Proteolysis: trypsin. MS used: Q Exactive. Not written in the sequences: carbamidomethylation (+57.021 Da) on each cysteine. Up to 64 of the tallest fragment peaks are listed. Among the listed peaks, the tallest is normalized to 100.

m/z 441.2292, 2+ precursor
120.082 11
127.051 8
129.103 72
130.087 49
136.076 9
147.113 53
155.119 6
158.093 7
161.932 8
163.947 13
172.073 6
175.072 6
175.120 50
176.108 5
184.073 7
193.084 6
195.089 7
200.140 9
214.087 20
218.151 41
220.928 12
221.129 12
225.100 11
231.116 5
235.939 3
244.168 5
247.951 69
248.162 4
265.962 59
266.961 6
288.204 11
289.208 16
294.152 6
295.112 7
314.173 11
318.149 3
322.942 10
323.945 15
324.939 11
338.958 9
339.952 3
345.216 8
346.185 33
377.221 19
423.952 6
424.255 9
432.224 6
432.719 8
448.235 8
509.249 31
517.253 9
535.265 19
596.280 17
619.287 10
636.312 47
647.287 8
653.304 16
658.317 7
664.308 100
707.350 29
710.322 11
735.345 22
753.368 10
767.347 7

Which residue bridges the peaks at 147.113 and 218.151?
A gap of 71.038 fits alanine (A), residue mass 71.037.

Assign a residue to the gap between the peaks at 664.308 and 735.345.
The spacing of 71.037 matches alanine (A), whose residue mass is 71.037.

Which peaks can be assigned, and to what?
147.11 y(1) +K
218.15 y(2) +A
448.24 b(4)
535.27 b(5) +S
664.31 b(6) +E
735.35 b(7) +A
129.10 y(1)-H2O
130.09 y(1)-NH3
200.14 y(2)-H2O
517.25 b(5)-H2O
647.29 b(6)-NH3
636.31 a(6)
707.35 a(7)
432.22 p-H2O^2
432.72 p-NH3^2
120.08 imm. F

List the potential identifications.
RFSGSEAK
Confidence in the match: 0.98

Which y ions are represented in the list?
y1 and y2.

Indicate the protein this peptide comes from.
Delta(3,5)-Delta(2,4)-dienoyl-CoA isomerase, peroxisomal (DCI1, Q9FHR8), residues 184 to 191.

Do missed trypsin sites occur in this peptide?
Yes, 1; the enzyme did not cut after R1.

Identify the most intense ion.
The peak at m/z 664.308 is assigned to b(6), which represents the first 6 residues (RFSGSE), charge 1+.